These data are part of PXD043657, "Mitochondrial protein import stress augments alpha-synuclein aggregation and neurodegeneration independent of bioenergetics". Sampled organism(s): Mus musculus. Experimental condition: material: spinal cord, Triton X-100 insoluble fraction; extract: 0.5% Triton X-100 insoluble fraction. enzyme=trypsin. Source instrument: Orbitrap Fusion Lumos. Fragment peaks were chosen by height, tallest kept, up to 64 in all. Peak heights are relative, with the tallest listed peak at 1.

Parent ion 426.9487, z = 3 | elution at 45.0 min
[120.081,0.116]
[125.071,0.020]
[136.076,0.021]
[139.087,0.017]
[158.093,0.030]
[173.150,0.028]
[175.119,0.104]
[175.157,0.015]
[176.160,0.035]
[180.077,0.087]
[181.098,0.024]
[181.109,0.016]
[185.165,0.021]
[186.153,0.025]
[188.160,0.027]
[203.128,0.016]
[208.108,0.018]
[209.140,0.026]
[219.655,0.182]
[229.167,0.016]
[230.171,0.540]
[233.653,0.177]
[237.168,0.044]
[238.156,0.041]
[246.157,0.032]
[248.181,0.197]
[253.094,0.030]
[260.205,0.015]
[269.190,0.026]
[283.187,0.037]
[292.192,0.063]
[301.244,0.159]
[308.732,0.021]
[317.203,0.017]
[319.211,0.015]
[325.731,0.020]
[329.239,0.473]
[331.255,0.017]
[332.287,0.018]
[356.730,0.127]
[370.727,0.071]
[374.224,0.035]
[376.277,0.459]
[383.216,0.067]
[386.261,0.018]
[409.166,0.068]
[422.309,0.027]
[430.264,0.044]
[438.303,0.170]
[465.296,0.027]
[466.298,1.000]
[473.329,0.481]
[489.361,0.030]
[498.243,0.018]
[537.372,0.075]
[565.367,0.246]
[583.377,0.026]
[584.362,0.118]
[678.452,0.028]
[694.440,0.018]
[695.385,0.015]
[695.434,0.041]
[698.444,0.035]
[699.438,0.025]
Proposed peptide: (tmt)-VHVIQPK(tmt) [highly likely]
Calculated monoisotopic mass: 1277.8225 Da
Precursor mass error: +1.4 ppm
Share of listed intensity explained: 67%
Cleavages seen: 6 of 6
Observed mass: 1277.824 Da
Order taken from the database: none
Interpreted peaks: [(230.171, "whole tag"), (233.653, "b2^2"), (237.168, "y2^2"), (283.187, "b3^2"), (301.244, "a1"), (329.239, "b1"), (376.277, "y1"), (438.303, "a2"), (466.298, "b2"), (473.329, "y2"), (537.372, "a3"), (565.367, "b3"), (583.377, "y3-H2O"), (584.362, "y3-NH3"), (678.452, "b4")]